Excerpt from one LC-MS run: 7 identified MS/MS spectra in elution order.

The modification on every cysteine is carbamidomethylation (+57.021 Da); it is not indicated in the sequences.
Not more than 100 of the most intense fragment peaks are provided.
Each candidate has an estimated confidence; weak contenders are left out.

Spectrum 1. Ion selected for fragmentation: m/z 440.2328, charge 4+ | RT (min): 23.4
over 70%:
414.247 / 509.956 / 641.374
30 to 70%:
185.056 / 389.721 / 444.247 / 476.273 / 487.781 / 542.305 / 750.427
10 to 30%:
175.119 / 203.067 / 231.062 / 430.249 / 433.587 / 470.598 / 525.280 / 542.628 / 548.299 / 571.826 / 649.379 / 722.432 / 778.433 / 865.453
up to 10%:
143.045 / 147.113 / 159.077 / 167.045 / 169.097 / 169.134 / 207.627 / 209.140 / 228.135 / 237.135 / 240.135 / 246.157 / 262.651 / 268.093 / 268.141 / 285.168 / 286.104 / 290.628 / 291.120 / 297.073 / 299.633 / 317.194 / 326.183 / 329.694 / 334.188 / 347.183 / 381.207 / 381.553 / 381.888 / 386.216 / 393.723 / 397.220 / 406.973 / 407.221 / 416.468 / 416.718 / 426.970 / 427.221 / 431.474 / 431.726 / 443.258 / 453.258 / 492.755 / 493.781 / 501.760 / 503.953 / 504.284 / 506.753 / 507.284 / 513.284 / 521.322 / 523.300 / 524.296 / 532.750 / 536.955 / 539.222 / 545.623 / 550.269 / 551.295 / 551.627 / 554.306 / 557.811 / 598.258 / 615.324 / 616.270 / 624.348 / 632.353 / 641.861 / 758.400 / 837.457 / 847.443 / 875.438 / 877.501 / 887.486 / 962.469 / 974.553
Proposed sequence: DDTQRPAPVHVQPAAR, very strong
Identified fragments:
* 169.097 = PA internal
* 175.119 = y1
* 203.067 = a2
* 207.627 = y4 2+
* 209.140 = VH-CO internal
* 228.135 = VQ internal
* 231.062 = b2
* 237.135 = VH internal
* 240.135 = PAA internal
* 246.157 = y2
* 285.168 = QR internal
* 299.633 = b5-H2O 2+
* 317.194 = y3
* 334.188 = PVH internal
* 381.207 = y7-NH3 2+
* 381.553 = y11 3+
* 381.888 = y11 3+ isotope
* 386.216 = TQR internal
* 389.721 = y7 2+
* 397.220 = y4-NH3
* 414.247 = y4
* 433.587 = y12 3+
* 453.258 = QRPA internal
* 476.273 = y13 3+
* 487.781 = y9 2+
* 509.956 = y14 3+
* 523.300 = y10 2+
* 525.280 = y5-NH3
* 542.305 = y5
* 548.299 = y15 3+
* 550.269 = b10-H2O 2+
* 571.826 = y11 2+
* 598.258 = b5-H2O
* 616.270 = b5
* 624.348 = y6-NH3
* 641.374 = y6
* 778.433 = y7
* 877.501 = y8
* 962.469 = b9-H2O
* 974.553 = y9

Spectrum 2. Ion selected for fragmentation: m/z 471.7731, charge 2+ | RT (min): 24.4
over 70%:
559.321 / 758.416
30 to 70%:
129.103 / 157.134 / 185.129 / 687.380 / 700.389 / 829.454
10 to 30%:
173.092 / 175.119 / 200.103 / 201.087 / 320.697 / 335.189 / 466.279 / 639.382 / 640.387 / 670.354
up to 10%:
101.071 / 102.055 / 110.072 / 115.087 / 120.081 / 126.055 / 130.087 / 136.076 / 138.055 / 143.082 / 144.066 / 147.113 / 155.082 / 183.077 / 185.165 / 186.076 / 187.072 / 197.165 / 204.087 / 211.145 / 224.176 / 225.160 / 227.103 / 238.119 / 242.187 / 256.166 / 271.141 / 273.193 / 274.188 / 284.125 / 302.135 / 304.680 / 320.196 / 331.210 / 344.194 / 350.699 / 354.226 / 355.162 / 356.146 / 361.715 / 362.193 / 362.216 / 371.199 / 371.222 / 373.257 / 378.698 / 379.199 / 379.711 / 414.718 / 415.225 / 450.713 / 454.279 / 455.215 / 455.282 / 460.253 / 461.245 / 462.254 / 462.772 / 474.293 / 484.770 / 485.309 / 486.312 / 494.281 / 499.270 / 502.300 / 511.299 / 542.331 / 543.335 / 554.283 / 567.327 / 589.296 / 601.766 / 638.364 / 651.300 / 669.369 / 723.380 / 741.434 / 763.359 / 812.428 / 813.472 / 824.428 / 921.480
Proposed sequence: IAAQGEVVR, very strong
Identified fragments:
* 101.071 = imm(Q)
* 102.055 = imm(E)
* 115.087 = AA-CO internal
* 143.082 = AA internal
* 157.134 = a2
* 175.119 = y1
* 185.129 = b2
* 187.072 = GE internal
* 200.103 = AQ internal
* 256.166 = b3
* 271.141 = AAQ internal
* 274.188 = y2
* 335.189 = y6-H2O 2+
* 344.194 = y6 2+
* 371.199 = y7-NH3 2+
* 373.257 = y3
* 379.711 = y7 2+
* 462.772 = precursor-H2O 2+
* 502.300 = y4
* 559.321 = y5
* 670.354 = y6-NH3
* 687.380 = y6
* 758.416 = y7
* 812.428 = y8-NH3
* 829.454 = y8

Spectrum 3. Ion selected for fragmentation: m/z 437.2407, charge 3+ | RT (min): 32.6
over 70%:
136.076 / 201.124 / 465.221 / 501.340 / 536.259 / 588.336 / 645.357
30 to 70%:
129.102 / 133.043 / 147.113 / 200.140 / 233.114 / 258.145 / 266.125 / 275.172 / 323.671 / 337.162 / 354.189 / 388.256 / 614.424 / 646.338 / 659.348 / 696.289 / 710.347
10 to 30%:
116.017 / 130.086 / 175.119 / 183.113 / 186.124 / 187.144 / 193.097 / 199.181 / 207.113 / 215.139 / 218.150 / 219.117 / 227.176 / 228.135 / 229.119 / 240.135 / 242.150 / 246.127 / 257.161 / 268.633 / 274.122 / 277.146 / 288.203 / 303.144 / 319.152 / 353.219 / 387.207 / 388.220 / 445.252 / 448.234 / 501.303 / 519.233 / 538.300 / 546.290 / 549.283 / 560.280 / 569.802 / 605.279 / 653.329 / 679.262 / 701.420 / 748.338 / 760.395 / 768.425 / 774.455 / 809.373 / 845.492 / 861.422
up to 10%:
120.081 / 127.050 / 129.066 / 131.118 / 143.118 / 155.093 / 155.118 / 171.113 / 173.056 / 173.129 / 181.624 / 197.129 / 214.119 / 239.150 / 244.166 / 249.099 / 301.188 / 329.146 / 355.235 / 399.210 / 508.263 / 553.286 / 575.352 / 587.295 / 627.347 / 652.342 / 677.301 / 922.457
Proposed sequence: HQAQACLLLQK, very strong
Identified fragments:
* 129.102 = y1-H2O
* 130.086 = y1-NH3
* 133.043 = imm(C(cam))
* 147.113 = y1
* 233.114 = b4 2+
* 249.099 = b2-NH3
* 257.161 = y2-H2O
* 258.145 = y2-NH3
* 266.125 = b2
* 268.633 = b5 2+
* 275.172 = y2
* 319.152 = b3-H2O
* 337.162 = b3
* 355.235 = LLQ internal
* 387.207 = CLL internal
* 388.256 = y3
* 465.221 = b4
* 501.340 = y4
* 508.263 = a5
* 519.233 = b5-NH3
* 536.259 = b5
* 614.424 = y5
* 679.262 = b6-NH3
* 696.289 = b6
* 774.455 = y6
* 809.373 = b7
* 845.492 = y7
* 922.457 = b8
Probable co-eluting peptide: GDISISGPK (2+), giving b2 173.056, y2 244.166, y3 301.188, y4 388.220, y5 501.303, y6 588.336, y7 701.420

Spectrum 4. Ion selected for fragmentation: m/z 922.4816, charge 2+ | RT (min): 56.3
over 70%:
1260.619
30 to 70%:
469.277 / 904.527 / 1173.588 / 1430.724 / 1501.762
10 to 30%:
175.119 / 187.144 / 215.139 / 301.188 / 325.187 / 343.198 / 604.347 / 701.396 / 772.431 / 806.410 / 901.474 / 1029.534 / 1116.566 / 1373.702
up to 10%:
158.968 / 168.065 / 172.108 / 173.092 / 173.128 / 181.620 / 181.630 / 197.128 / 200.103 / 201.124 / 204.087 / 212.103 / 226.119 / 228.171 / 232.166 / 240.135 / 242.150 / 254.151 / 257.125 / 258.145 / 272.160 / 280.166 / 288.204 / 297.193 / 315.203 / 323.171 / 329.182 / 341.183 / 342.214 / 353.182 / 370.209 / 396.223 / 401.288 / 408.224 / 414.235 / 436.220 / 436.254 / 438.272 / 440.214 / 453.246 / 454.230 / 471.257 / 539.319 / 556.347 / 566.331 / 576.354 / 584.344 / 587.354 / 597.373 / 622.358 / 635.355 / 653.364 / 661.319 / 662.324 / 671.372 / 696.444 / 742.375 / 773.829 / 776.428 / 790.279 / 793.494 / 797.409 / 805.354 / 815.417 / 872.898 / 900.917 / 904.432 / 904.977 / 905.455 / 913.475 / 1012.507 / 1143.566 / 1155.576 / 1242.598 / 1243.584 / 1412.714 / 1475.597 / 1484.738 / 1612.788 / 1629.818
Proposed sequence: TLQAGLSGSQEANGEILR, very strong
Identified fragments:
* 172.108 = QA-CO internal
* 173.128 = LS-CO internal
* 175.119 = y1
* 187.144 = a2
* 197.128 = b2-H2O
* 200.103 = QA internal
* 201.124 = LS internal
* 215.139 = b2
* 240.135 = GLS-H2O internal
* 242.150 = LQ internal
* 257.125 = QAG internal
* 258.145 = GLS internal
* 288.204 = y2
* 315.203 = a3
* 325.187 = b3-H2O
* 329.182 = AGLS internal
* 343.198 = b3
* 370.209 = LQAG internal
* 396.223 = b4-H2O
* 401.288 = y3
* 414.235 = b4
* 453.246 = b5-H2O
* 454.230 = b5-NH3
* 471.257 = b5
* 556.347 = a6
* 566.331 = b6-H2O
* 584.344 = b6
* 587.354 = y5
* 653.364 = b7-H2O
* 671.372 = b7
* 701.396 = y6
* 742.375 = y15-H2O 2+
* 772.431 = y7
* 797.409 = b9-H2O
* 806.410 = y16-H2O 2+
* 901.474 = y8
* 913.475 = precursor-H2O 2+
* 1012.507 = y9-NH3
* 1029.534 = y9
* 1116.566 = y10
* 1143.566 = b12
* 1155.576 = y11-H2O
* 1173.588 = y11
* 1242.598 = y12-H2O
* 1243.584 = y12-NH3
* 1260.619 = y12
* 1373.702 = y13
* 1412.714 = y14-H2O
* 1430.724 = y14
* 1484.738 = y15-NH3
* 1501.762 = y15
* 1612.788 = y16-NH3
* 1629.818 = y16

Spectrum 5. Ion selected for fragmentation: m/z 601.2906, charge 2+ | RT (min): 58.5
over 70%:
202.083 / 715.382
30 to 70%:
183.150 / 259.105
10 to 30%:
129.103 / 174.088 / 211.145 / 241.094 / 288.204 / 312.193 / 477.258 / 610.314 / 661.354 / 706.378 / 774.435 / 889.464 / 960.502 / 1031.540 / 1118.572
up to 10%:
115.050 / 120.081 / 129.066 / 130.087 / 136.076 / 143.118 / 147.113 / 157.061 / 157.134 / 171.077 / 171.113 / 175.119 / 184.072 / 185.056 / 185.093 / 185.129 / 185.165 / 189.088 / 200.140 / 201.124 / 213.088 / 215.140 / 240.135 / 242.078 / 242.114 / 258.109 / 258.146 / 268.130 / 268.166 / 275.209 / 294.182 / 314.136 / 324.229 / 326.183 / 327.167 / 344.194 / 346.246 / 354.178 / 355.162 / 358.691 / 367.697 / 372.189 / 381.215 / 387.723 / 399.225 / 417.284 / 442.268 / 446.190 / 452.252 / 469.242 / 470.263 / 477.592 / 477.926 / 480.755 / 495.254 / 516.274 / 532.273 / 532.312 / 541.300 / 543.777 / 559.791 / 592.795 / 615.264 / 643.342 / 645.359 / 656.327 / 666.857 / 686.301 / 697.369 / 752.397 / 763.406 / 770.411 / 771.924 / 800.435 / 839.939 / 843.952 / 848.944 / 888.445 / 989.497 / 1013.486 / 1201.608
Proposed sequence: DPTNELEDLR, strong
Identified fragments:
* 175.119 = y1
* 185.093 = a2
* 213.088 = b2
* 288.204 = y2
* 314.136 = b3
* 495.254 = y8 2+
* 532.273 = y4
* 543.777 = y9 2+
* 645.359 = y5
* 888.445 = y7
* 989.497 = y8

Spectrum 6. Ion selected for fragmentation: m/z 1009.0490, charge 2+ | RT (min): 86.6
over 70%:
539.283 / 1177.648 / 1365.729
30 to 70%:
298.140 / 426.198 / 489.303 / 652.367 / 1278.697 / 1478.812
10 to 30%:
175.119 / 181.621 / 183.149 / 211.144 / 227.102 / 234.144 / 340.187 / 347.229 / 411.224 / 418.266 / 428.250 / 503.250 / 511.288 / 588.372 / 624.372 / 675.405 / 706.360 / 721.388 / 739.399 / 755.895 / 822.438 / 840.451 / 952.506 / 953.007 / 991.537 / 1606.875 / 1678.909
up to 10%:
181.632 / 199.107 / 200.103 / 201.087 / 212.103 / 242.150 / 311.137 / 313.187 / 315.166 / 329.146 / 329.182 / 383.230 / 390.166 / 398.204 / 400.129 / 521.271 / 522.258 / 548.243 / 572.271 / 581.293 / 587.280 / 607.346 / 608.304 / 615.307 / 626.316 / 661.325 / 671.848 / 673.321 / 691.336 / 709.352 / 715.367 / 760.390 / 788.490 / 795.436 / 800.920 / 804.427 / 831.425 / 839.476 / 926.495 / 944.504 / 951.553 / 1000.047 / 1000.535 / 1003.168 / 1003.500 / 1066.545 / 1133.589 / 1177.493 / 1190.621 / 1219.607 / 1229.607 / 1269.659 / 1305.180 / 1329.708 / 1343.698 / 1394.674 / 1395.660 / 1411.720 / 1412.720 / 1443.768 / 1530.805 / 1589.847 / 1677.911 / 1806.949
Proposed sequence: LPEAQLSTPEYISVAALSK, very strong
Identified fragments:
* 183.149 = a2
* 199.107 = TP internal
* 200.103 = AQ internal
* 201.087 = EA internal
* 211.144 = b2
* 227.102 = PE internal
* 234.144 = y2
* 242.150 = QL internal
* 298.140 = PEA internal
* 311.137 = EAQ-H2O internal
* 313.187 = AQL internal
* 329.146 = EAQ internal
* 329.182 = QLS internal
* 340.187 = b3
* 347.229 = y3
* 383.230 = a4
* 390.166 = PEY internal
* 411.224 = b4
* 418.266 = y4
* 426.198 = PEAQ internal
* 489.303 = y5
* 503.250 = PEYI internal
* 511.288 = a5
* 521.271 = b5-H2O
* 522.258 = b5-NH3
* 539.283 = b5
* 588.372 = y6
* 624.372 = a6
* 626.316 = PEAQLS internal
* 652.367 = b6
* 675.405 = y7
* 721.388 = b7-H2O
* 739.399 = b7
* 788.490 = y8
* 822.438 = b8-H2O
* 840.451 = b8
* 951.553 = y9
* 952.506 = y18 2+
* 953.007 = y18 2+ isotope
* 1000.047 = precursor-H2O 2+
* 1000.535 = precursor-NH3 2+
* 1066.545 = b10
* 1177.648 = y11
* 1229.607 = b11
* 1278.697 = y12
* 1365.729 = y13
* 1411.720 = b13-H2O
* 1412.720 = b13-H2O isotope
* 1478.812 = y14
* 1589.847 = y15-NH3
* 1606.875 = y15
* 1677.911 = y16
* 1678.909 = y16 isotope
* 1806.949 = y17

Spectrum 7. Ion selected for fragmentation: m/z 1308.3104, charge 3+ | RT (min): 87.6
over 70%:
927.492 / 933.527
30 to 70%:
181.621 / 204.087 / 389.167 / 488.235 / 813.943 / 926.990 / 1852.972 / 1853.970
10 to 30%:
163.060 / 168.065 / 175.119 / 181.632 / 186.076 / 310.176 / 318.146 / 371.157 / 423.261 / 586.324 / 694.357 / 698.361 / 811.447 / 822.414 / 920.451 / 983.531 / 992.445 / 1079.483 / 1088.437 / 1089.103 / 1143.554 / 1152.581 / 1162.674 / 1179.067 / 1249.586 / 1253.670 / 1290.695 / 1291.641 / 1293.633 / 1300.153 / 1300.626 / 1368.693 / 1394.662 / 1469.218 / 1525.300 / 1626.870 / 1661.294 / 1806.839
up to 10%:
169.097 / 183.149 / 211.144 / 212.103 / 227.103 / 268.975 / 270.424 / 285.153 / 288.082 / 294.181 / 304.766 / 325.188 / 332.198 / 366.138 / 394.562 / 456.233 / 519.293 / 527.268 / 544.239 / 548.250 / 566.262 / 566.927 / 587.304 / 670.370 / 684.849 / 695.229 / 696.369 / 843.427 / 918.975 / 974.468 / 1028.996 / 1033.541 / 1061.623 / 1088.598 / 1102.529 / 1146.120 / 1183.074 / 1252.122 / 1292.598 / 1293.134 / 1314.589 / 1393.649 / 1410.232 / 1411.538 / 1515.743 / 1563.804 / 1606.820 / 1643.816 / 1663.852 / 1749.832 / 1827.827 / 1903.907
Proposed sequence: GDDYFNYNVQQTSTNPLLPEPGYFTKPPLVAHGSR, strong
Identified fragments:
* 175.119 = y1
* 288.082 = b3
* 318.146 = PGY internal
* 325.188 = NPL internal
* 456.233 = y4
* 527.268 = y5
* 544.239 = PEPGY internal
* 566.262 = PGYFT internal
* 694.357 = PGYFTK internal
* 695.229 = b6-NH3
* 813.943 = y15 2+
* 926.990 = y17 2+
* 927.492 = y17 2+ isotope
* 933.527 = y9
* 983.531 = y18 2+
* 1061.623 = y10
* 1088.437 = b9
* 1088.598 = y20 2+
* 1162.674 = y11
* 1626.870 = y15
* 1852.972 = y17
* 1853.970 = y17 isotope

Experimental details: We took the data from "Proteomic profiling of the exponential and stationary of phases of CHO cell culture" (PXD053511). The material is from Cricetulus griseus. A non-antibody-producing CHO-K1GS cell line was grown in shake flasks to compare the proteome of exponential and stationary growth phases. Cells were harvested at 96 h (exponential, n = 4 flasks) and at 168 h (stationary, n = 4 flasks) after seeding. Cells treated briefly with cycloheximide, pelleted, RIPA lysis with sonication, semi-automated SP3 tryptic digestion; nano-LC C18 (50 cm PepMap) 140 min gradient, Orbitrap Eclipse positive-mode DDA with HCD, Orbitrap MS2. Sample conditions: strain: CHO-K1GS (non-antibody producing); material: cell pellet; medium: CD FortiCHO with 4 mM L-glutamine; treatment: cycloheximide before harvest; dose: 100 µg/ml for 5 min; time: 96 h (exponential phase). Enzymatic digestion was performed using trypsin. Which instrument and fragmentation? Orbitrap Eclipse and HCD.